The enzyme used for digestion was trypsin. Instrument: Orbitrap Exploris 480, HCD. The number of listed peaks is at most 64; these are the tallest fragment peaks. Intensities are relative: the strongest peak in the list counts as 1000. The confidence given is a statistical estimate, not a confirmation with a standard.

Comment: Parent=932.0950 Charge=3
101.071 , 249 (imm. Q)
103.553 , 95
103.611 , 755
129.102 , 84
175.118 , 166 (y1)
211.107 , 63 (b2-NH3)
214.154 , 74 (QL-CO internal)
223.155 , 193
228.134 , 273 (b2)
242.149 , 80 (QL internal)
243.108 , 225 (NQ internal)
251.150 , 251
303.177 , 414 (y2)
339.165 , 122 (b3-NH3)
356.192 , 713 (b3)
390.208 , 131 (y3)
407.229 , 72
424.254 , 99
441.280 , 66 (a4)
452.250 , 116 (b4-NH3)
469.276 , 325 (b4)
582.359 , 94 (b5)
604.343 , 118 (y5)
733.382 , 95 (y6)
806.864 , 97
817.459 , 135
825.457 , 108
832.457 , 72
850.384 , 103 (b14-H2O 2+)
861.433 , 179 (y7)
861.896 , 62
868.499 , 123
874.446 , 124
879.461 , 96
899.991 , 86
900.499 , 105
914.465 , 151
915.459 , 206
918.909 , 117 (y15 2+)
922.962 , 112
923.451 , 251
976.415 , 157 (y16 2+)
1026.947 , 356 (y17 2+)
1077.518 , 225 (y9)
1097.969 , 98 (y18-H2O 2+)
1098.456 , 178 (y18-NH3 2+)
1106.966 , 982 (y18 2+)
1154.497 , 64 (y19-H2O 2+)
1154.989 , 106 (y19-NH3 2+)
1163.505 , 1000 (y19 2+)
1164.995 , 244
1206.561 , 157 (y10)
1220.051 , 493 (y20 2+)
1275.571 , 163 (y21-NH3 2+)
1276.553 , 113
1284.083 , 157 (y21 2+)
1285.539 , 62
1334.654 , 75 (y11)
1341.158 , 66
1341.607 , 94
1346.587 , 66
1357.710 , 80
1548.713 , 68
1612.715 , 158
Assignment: INQLLC(+57.02)TDDEEEKESEQETLSQR (confident, 99%)
Chemical formula: C112H184N32O49S
Matched intensity: 65%
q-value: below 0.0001
Protein match: DNA-binding response regulator (DWX27_08650, A0A3E4KUI7)
Position in protein: 116-138
Taxon: Bacteroides intestinalis
Stretches of unproven order: I1-N2, D9-E12, S15-E16, T19-L20